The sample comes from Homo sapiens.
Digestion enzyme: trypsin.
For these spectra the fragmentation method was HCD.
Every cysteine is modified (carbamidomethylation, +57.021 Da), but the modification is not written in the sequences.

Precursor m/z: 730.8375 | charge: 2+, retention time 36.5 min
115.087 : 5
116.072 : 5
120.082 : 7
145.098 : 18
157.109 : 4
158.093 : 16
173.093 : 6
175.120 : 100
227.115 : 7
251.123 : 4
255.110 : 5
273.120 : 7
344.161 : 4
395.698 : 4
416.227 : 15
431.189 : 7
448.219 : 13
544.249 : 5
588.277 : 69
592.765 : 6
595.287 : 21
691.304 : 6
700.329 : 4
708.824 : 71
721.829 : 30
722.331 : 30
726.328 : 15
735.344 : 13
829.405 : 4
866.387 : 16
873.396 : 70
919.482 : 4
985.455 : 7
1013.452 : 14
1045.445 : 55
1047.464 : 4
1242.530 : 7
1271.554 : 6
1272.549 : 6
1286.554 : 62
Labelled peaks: 120.082 is imm(F), 145.098 is a2+, 157.109 is y1-H2O+, 158.093 is y1-NH3+, 173.093 is b2+, 175.120 is y1+, 273.120 is y2-NH3+, 344.161 is y3-NH3+, 416.227 is b4+, 431.189 is y4-NH3+, 448.219 is y4+, 588.277 is b6+, 592.765 is y10-NH3++, 595.287 is y5+, 721.829 is precursor-H2O++, 722.331 is precursor-H2O++ isotope, 726.328 is y6+, 735.344 is b7+, 866.387 is b8+, 873.396 is y7+, 985.455 is a9+, 1013.452 is b9+, 1045.445 is y9+, 1271.554 is y11-NH3+, 1272.549 is y11-NH3+ isotope, 1286.554 is b12+
Assignment: TASRGDFMFSADR (confidence 99%)
Chemical formula: C61H93N19O21S
Theoretical neutral mass: 1459.6514 Da
Protein match: Uracil phosphoribosyltransferase homolog (UPRT, Q96BW1)
Residues: 130-142
Taxon: Homo sapiens
Measured neutral mass: 1459.660 Da
Order taken from the database: T1-A2, S3-R4, G5-D6, S10-D12